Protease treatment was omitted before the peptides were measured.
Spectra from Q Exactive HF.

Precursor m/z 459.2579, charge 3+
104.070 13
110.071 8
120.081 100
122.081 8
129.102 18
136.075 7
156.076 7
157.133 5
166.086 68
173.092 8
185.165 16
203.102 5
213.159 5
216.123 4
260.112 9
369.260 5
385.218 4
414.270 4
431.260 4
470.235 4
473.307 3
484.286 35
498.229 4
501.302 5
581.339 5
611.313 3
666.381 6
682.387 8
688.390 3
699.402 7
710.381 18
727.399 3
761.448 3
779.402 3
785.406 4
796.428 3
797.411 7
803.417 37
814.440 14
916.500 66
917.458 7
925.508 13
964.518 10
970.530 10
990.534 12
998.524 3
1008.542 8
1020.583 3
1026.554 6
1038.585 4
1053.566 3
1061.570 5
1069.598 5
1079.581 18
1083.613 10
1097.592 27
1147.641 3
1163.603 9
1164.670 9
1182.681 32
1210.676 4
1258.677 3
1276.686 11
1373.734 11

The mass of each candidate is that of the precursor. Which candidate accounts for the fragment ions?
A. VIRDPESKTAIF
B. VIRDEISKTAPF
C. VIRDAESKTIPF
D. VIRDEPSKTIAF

Answer: A

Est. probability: 0.99
Peak labels: 120.081 = imm. F | 166.086 = y1 | 484.286 = b4 | 1182.681 = a11 | 1097.592 = b10 | 1079.581 = b10-H2O | 710.381 = b6 | 185.165 = a2 | 925.508 = b8 | 1276.686 = y11 | 1163.603 = y10 | 1008.542 = b9-H2O | 173.092 = TA internal | 682.387 = a6 | 797.411 = b7 | 1026.554 = b9 | 666.381 = y6 | 1069.598 = a10 | 369.260 = b3 | 213.159 = b2 | 581.339 = b5 | 1210.676 = b11 | 498.229 = RDPE internal | 385.218 = IRD internal | 414.270 = KTAI internal | 779.402 = b7-H2O | 1258.677 = y11-H2O